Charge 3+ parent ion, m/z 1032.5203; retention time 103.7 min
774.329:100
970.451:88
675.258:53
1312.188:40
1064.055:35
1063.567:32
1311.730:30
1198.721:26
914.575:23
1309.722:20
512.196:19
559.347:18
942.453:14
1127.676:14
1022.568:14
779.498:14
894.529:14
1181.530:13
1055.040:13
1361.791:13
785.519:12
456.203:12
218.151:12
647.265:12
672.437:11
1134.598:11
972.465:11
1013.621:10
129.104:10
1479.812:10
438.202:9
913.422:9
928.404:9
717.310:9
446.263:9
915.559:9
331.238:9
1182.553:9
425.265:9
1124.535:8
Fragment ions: 774.329 (b(6)) | 970.451 (b(8)) | 675.258 (b(5)) | 1063.567 (y(20)++) | 1198.721 (y(11)) | 914.575 (y(8)) | 512.196 (b(4)) | 559.347 (y(5)) | 942.453 (a(8)) | 1127.676 (y(10)) | 1181.530 (b(11)) | 1055.040 (y(20)-NH3++) | 1361.791 (y(12)) | 785.519 (y(7)) | 218.151 (y(2)) | 647.265 (a(5)) | 672.437 (y(6)) | 1013.621 (y(9)) | 129.104 (y(1)-H2O) | 446.263 (y(4)) | 331.238 (y(3)) | 1124.535 (b(10))
Plausible peptides:
1. [+57.0215]-MADHYVPVPGGPNNNNYANVELILDIAK (50%)
2. MADH[+57.0215]YVPVPGGPNNNNYANVELILDIAK (15%)
The peaks do not settle the modification site.

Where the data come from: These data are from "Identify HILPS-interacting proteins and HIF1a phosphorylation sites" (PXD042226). The sample analysed here came from Homo sapiens. Proteolytic enzyme: trypsin. MS2 spectra: HCD, acquired on Q Exactive.